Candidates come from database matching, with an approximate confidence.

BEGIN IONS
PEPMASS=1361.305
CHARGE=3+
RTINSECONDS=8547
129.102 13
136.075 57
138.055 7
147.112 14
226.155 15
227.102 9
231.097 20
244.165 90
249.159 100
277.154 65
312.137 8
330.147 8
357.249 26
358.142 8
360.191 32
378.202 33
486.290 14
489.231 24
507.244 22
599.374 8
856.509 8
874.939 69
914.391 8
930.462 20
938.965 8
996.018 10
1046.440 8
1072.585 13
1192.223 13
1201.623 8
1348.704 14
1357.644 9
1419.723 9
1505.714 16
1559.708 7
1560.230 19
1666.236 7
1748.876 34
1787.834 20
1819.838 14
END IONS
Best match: YITEPEMVFEEHEVNEDIQPMTAFESEKEIELPK as its M+1 isotope (prob. 90%)
Modified residues: none | Elemental formula: C181H274N40O63S2 | Monoisotopic mass: 4079.8908 Da | Matched intensity: 87% | Bonds covered: 16 of 33 | From protein: G-rich sequence factor 1 (GRSF1, Q12849) | Organism: Homo sapiens | Stretches of unproven order: Y1-I2, P5-D17, P20-T22, S26-E27, K28-E29
Ions assigned:
m/z 129.102: y1-H2O
m/z 136.075: imm. Y
m/z 147.112: y1
m/z 226.155: y2-H2O
m/z 227.102: int EP
m/z 231.097: int TE
m/z 244.165: y2
m/z 249.159: a2
m/z 277.154: b2
m/z 312.137: int PMT-H2O
m/z 330.147: int PMT
m/z 357.249: y3
m/z 358.142: int PEM
m/z 360.191: b3-H2O
m/z 378.202: b3
m/z 486.290: y4
m/z 489.231: b4-H2O
m/z 507.244: b4
m/z 599.374: y5
m/z 856.509: y7
m/z 874.939: y15^2
m/z 930.462: y16-NH3^2
m/z 938.965: y16^2
m/z 1046.440: b17^2
m/z 1072.585: y9
m/z 1201.623: y10
m/z 1348.704: y11
m/z 1419.723: y12
m/z 1748.876: y15
m/z 1787.834: y30^2

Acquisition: Organism of origin: Homo sapiens. Conditions of this sample: method: strong cation exchange fractionation; extract: strong cation exchange peptide fraction; fraction: SCX fraction 5. Peptides were produced with trypsin as the protease. The peptide ions were fragmented by HCD.